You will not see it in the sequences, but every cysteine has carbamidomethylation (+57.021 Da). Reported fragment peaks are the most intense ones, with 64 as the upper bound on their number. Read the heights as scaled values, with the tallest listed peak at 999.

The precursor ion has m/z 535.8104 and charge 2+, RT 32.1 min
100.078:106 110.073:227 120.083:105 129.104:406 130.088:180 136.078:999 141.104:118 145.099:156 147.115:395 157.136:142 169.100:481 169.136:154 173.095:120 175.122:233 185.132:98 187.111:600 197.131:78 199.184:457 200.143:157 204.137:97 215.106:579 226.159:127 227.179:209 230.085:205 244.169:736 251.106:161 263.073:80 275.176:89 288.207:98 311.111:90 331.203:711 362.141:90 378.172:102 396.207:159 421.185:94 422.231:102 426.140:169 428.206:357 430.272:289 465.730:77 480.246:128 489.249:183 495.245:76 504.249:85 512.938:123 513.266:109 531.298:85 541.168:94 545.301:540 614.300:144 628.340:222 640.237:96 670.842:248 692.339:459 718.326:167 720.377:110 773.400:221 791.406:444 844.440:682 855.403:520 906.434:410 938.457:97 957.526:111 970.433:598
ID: ILANQNEIR (90%)
Formula: C45H79N15O15; Monoisotopic mass: 1069.5880 Da; Mass error: +17.0 ppm; Share of listed intensity explained: 13%; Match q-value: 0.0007; Order not shown by the fragments: N4-Q5, N6-E7
Interpreted peaks:
y7 844.440
a2 199.184
y1 175.122
y6 773.400
b2 227.179
y8 957.526
y2 288.207
y4 531.298
Further peaks fit a co-eluting peptide: VDYM(ox)DVSPK, charge 2, m/z 535.25; its peaks: y1 147.115, b2 215.106, y2 244.169, y3 331.203, b3 378.172, y4 430.272, y5 545.301, b5 640.237, y6 692.339, y7 855.403, y8 970.433

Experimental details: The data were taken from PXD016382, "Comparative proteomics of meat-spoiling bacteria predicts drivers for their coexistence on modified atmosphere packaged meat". Five meat-spoiling bacteria (Brochothrix thermosphacta and four lactic acid bacteria of the genera Carnobacterium and Leuconostoc) were grown in a meat simulation medium under constant aeration with air, 100% N2, 30% CO2/70% O2 or 30% CO2/70% N2. The study asks how oxygen and carbon dioxide reshape each species' proteome, using label-free quantitative proteomics of exponential-phase cells from triplicate cultures. Recorded for this sample: material: bacterial cells; medium: meat simulation medium; time: exponential growth phase. Protease: trypsin. The measurements used Q Exactive HF-X as the mass spectrometer and HCD for fragmentation.